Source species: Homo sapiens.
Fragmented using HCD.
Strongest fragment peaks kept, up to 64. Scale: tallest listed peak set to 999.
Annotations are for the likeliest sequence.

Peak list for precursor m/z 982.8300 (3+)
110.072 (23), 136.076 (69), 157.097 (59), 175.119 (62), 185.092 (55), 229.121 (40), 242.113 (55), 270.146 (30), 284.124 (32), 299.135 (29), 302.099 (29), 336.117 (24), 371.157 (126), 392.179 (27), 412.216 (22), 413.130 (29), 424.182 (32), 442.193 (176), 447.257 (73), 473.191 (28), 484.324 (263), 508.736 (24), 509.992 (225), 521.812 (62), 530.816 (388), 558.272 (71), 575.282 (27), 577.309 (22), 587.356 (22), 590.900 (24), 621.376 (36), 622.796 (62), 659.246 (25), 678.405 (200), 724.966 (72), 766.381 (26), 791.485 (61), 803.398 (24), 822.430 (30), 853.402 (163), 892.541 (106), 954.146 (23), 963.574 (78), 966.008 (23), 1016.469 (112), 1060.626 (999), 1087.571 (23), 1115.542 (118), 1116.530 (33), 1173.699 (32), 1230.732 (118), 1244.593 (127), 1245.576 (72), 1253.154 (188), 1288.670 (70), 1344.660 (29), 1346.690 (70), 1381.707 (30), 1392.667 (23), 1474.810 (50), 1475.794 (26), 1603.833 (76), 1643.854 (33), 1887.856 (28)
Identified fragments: y(1) (175.119), y(4) (484.324), y(5) (621.376), y(6) (678.405), y(7) (791.485), y(8) (892.541), y(9) (963.574), y(10) (1060.626), y(10)²⁺ (530.816), y(11) (1173.699), y(11)²⁺ (587.356), y(12) (1230.732), y(14) (1474.810), y(15) (1603.833), y(18)²⁺ (966.008), y(23)²⁺ (1253.154), y(24)²⁺ (1288.670), y(26)²⁺ (1381.707), b(2) (185.092), b(3) (242.113), b(4) (371.157), b(5) (442.193), b(9) (853.402), b(10) (1016.469), b(11) (1115.542), b(12) (1244.593), y(10)-H2O²⁺ (521.812), y(25)-NH3²⁺ (1344.660), b(5)-H2O (424.182), a(2) (157.097), VE internal (229.121), PAT internal (270.146), PGE internal (284.124), PSN internal (299.135), DEG internal (302.099), YVE internal (392.179), PSNI internal (412.216), EVED internal (473.191), PSNIY internal (575.282), PATLGH internal (577.309), H immonium (110.072), Y immonium (136.076)
Likeliest peptide: SPGEAPSNIYVEVEDEGLPATLGHPVLR [almost certain, 98%]
Precursor mass error: -3.0 ppm
Explained intensity: 81%
Protein match: SH2 domain-containing protein 2A (SH2D2A, Q9NP31)
Residues: 296-323
Taxon: Homo sapiens
Neutral mass: 2945.468 Da
Residues the ladder does not order: S1-P2, P6-I9, D15-E16, P25-L27